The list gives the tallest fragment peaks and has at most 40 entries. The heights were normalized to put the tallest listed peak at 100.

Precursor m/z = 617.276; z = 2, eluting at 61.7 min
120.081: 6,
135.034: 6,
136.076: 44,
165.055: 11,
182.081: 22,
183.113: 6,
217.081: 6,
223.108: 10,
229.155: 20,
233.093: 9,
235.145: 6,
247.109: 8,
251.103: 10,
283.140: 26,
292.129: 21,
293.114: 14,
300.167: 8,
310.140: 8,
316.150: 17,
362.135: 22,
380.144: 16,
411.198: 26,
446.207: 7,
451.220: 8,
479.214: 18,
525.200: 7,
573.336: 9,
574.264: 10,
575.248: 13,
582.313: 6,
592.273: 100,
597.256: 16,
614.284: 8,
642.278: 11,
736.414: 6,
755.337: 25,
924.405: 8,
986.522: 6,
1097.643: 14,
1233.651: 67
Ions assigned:
- y1 +Y, 182.081
- y2 +Q, 310.140
- y5 +PGQ, 592.273
- y6 +Y, 755.337
- b2 +YS, 251.103
- b3 +E, 380.144
- b4 +V, 479.214
- b5 +Y, 642.278
- b8 +PGQ, 924.405
- y2-H2O, 292.129
- y2-NH3, 293.114
- y5-NH3, 575.248
- b2-H2O, 233.093
- b3-H2O, 362.135
- a2, 223.108
- a4, 451.220
- a5, 614.284
- SE internal, 217.081
- PGQ internal, 283.140
- SEV internal, 316.150
- PGQQ internal, 411.198
- YPGQ internal, 446.207
- Y immonium, 136.076
First choice: YSEVYPGQQY
Match probability: 99%
Other possibilities: none found
Modified residues: none; Theoretical neutral mass: 1232.5350 Da; Backbone bonds with an ion: 6 of 9; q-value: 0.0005; Protein: Zinc finger MIZ domain-containing protein 2 (ZMIZ2, Q8NF64); Location: 269-278; Taxon: Homo sapiens

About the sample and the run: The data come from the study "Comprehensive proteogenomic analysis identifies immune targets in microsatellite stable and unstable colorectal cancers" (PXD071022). Biological source: Homo sapiens. The peptides were measured without protease digestion. Mass spectrometer used: Orbitrap Ascend.